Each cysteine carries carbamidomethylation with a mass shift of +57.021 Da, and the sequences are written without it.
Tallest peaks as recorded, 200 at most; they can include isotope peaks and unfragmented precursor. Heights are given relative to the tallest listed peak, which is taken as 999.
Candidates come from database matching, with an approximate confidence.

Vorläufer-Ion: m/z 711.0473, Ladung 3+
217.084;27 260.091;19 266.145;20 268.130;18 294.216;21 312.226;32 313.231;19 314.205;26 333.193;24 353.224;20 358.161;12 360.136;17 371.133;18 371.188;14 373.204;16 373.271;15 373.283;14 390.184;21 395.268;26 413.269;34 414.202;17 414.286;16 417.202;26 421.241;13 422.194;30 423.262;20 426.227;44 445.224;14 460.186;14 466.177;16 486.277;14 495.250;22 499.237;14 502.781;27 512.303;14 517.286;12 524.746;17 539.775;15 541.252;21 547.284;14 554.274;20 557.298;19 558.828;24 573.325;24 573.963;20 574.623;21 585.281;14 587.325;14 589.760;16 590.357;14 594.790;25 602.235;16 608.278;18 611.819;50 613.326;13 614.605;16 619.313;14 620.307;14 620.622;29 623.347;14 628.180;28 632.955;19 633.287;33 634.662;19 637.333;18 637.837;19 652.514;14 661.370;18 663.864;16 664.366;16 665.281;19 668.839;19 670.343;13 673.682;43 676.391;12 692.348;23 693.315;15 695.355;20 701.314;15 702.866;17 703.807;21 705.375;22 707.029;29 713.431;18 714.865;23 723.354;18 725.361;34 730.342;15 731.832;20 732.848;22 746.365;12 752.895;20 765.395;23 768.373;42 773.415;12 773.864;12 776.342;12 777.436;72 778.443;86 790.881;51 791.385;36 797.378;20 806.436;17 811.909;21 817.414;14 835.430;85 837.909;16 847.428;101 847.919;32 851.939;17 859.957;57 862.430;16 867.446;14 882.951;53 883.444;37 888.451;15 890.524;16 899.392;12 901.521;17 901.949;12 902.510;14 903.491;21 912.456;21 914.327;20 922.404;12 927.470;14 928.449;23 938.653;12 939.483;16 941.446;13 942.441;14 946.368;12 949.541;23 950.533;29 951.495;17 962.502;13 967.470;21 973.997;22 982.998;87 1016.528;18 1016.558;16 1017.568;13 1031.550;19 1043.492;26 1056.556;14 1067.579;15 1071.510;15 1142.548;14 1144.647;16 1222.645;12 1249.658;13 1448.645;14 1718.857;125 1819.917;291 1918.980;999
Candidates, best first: {"VIVTPEREMEGITSSEIIK": "highly likely"}
Mods: none; Chemical formula: C92H159N23O32S; Precursor error: -1.9 ppm; Bond coverage: 9 of 18; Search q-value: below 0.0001; Protein: MoxR-like ATPase (SAMN05444388_10633, A0A1M7C4N3); Organism: Flavobacterium johnsoniae
What each peak is:
373.283 → y3
676.391 → y6
777.436 → y7
890.524 → y8
668.839 → y12^2+
1718.857 → y15
1819.917 → y16
1918.980 → y17
1016.528 → y18^2+
312.226 → b3
413.269 → b4
901.949 → y16-NH3^2+
951.495 → y17-NH3^2+
294.216 → b3-H2O
395.268 → b4-H2O
778.443 → b7-NH3
927.470 → b17-H2O^2+
705.375 → p-NH3^3+
217.084 → internal SE
314.205 → internal IVT
417.202 → internal SSEI
Likely also present: LDEVVVMGFASQK, charge 2, m/z 711.87; its peaks: b3 358.161, y6 637.333, y7 768.373, y8 867.446

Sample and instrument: The material is from Flavobacterium johnsoniae. Digestion of the proteins employed trypsin. Mass spectrometer used: timsTOF Pro.